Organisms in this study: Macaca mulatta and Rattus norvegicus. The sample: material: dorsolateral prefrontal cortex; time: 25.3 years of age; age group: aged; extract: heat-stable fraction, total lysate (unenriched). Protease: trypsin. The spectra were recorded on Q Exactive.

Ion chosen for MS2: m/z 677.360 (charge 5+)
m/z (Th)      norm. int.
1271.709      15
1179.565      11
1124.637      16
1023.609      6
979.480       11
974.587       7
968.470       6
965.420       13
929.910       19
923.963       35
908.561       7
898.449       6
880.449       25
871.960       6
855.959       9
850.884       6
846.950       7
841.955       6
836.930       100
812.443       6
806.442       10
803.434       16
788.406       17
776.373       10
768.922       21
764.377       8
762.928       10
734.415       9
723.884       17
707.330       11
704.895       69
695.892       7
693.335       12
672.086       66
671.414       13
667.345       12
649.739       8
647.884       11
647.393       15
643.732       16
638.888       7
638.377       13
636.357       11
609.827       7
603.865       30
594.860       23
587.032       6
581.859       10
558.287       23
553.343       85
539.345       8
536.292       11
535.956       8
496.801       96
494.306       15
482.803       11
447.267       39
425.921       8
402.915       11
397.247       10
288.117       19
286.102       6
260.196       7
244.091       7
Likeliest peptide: RRPTPATLVLTSDQSSPEIDEDRIPNPHLK
Confidence: secure, 99%
Mods: none; Formula: C145H240N44O49; Theoretical neutral mass: 3381.7641 Da; Intensity explained: 62%; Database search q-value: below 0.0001; Protein's organism: Macaca mulatta; Observed mass: 3381.764 Da; Order taken from the database: R1-L8, S12-D13, E21-D22, R23-N26, P27-H28, L29-K30
Assignments:
- internal DQ, 244.091
- y2, 260.196
- b11(3+), 402.915
- b8(2+), 447.267
- y4, 494.306
- b9(2+), 496.801
- b10(2+), 553.343
- y14(3+), 558.287
- b11-H2O(2+), 594.860
- b11(2+), 603.865
- y10(2+), 609.827
- b12-H2O(2+), 638.377
- y11(2+), 667.345
- b13-H2O(2+), 695.892
- b13(2+), 704.895
- y12(2+), 723.884
- b14(2+), 768.922
- y13(2+), 788.406
- b15-H2O(2+), 803.434
- b15(2+), 812.443
- y14(2+), 836.930
- b16-H2O(2+), 846.950
- b16(2+), 855.959
- y15(2+), 880.449
- y16(2+), 923.963
- y8, 974.587
- y17-NH3(2+), 979.480